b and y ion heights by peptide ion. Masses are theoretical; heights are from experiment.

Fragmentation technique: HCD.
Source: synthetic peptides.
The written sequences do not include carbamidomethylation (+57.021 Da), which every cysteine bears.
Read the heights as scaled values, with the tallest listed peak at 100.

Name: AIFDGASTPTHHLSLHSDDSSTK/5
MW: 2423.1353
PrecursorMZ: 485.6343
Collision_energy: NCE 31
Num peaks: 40
147.113 77 y_1+
168.100 1 y_3++
185.128 82 b_2+
248.160 19 y_2+
332.197 7 b_3+
335.193 1 y_3+
422.225 46 y_4+
438.688 22 y_8++
442.881 7 y_12+++
447.224 6 b_4+
488.567 28 y_13+++
495.230 19 y_9++
504.245 26 b_5+
522.250 38 y_14+++
538.746 8 y_10++
554.601 100 y_15+++
575.282 5 b_6+
588.283 22 y_16+++
595.288 14 y_11++
617.294 40 y_17+++
640.973 12 y_18+++
652.278 1 y_6+
659.980 42 y_19+++
662.314 3 b_7+
663.818 54 y_12++
668.313 89 b_19+++
697.324 7 b_20+++
698.323 16 y_20+++
718.352 1 b_14++
732.347 13 y_13++
739.310 53 y_7+
782.871 5 y_14++
831.398 62 y_15++
876.369 17 y_8+
881.921 1 y_16++
989.453 1 y_9+
1045.482 2 b_20++
1076.485 10 y_10+
1189.570 5 y_11+
1326.628 2 y_12+

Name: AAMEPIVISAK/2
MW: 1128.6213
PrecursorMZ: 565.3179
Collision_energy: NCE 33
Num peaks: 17
143.081 12 b_2+
147.113 7 y_1+
218.150 4 y_2+
274.122 16 b_3+
305.182 17 y_3+
364.239 28 y_7++
403.165 3 b_4+
418.266 19 y_4+
517.334 18 y_5+
613.301 1 b_6+
630.419 7 y_6+
712.370 2 b_7+
727.471 100 y_7+
856.514 20 y_8+
983.523 1 b_10+
987.554 14 y_9+
1058.591 2 y_10+

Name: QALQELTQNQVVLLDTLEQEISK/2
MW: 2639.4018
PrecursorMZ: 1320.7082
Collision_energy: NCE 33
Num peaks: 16
147.113 36 y_1+
200.103 37 b_2+
234.145 35 y_2+
313.187 100 b_3+
347.229 35 y_3+
476.271 56 y_4+
570.288 44 b_5+
604.330 59 y_5+
733.373 43 y_6+
784.420 41 b_7+
947.504 90 y_8+
1062.531 76 y_9+
1175.615 96 y_10+
1288.699 87 y_11+
1387.768 59 y_12+
1486.836 31 y_13+

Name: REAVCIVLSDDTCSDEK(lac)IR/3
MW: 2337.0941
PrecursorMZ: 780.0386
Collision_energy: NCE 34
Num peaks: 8
175.119 61 y_1+
288.203 100 y_2+
456.257 11 b_4+
488.319 7 y_3+
617.362 20 y_4+
732.389 6 y_5+
819.421 35 y_6+
991.464 11 y_16++

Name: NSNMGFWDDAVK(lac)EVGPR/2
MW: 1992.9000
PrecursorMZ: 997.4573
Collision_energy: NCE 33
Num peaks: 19
175.119 22 y_1+
202.082 54 b_2+
272.172 10 y_2+
316.125 26 b_3+
329.193 32 y_3+
428.262 19 y_4+
447.166 8 b_4+
504.187 5 b_5+
557.304 21 y_5+
651.255 5 b_6+
757.420 37 y_6+
856.489 17 y_7+
927.526 37 y_8+
1042.553 36 y_9+
1157.580 80 y_10+
1343.659 100 y_11+
1490.727 30 y_12+
1547.749 72 y_13+
1678.789 16 y_14+

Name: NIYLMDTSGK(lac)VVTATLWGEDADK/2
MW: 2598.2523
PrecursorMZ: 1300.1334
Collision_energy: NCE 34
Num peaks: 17
147.113 11 y_1+
228.134 100 b_2+
262.140 14 y_2+
333.177 17 y_3+
391.198 95 b_3+
448.204 21 y_4+
504.282 30 b_4+
577.246 13 y_5+
634.268 49 y_6+
635.322 6 b_5+
820.347 50 y_7+
933.431 21 y_8+
1034.479 22 y_9+
1105.516 19 y_10+
1206.564 25 y_11+
1305.632 25 y_12+
1404.701 14 y_13+

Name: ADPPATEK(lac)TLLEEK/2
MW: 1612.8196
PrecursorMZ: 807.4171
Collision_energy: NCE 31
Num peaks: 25
147.113 16 y_1+
187.071 3 b_2+
276.155 8 y_2+
284.124 3 b_3+
381.177 2 b_4+
405.198 6 y_3+
452.214 3 b_5+
518.282 4 y_4+
531.290 1 y_8++
553.262 2 b_6+
605.322 1 b_11++
617.332 3 y_10++
631.366 4 y_5+
665.859 22 y_11++
682.304 1 b_7+
714.385 100 y_12++
732.414 3 y_6+
771.898 1 y_13++
882.420 1 b_8+
932.530 3 y_7+
1061.573 2 y_8+
1162.620 5 y_9+
1209.636 1 b_11+
1233.657 3 y_10+
1330.710 7 y_11+